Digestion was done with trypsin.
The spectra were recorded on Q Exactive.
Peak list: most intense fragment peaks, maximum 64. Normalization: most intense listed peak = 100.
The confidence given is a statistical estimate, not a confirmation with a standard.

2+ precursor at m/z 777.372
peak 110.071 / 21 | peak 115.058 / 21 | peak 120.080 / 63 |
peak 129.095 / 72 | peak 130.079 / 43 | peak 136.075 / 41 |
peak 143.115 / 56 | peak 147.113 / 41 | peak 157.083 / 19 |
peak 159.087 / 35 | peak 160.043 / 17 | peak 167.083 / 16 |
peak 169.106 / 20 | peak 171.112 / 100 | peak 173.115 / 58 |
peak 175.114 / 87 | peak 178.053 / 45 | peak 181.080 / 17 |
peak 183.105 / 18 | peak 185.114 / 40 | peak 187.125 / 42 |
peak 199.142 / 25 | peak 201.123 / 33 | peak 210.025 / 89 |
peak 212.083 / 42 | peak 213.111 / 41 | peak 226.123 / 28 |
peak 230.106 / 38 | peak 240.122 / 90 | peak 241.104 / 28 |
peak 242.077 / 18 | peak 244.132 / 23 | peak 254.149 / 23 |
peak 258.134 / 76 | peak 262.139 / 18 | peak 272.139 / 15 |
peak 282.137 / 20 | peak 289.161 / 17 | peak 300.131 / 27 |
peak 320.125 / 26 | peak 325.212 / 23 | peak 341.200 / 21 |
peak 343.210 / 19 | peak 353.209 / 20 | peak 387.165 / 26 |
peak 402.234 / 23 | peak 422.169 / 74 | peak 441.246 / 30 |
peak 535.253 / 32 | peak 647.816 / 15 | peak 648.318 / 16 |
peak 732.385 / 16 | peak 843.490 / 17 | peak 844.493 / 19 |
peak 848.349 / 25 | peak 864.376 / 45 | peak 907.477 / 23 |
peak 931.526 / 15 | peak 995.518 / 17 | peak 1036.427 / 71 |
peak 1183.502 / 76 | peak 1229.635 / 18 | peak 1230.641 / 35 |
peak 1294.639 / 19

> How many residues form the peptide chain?
Residues: 13.

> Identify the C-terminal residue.
Lysine, i.e. K.

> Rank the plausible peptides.
* VASLFD(+57.02)SNQIC(+57.02)DK (90%)

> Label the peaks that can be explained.
120.080 [imm F], 143.115 [a2], 147.113 [y1], 171.112 [b2], 244.132 [y2-H2O], 262.139 [y2], 422.169 [y3], 535.253 [y4], 864.376 [y7], 1036.427 [y8], 1183.502 [y9]

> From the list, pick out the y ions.
y1, y2, y3, y4, y7, y8 and y9.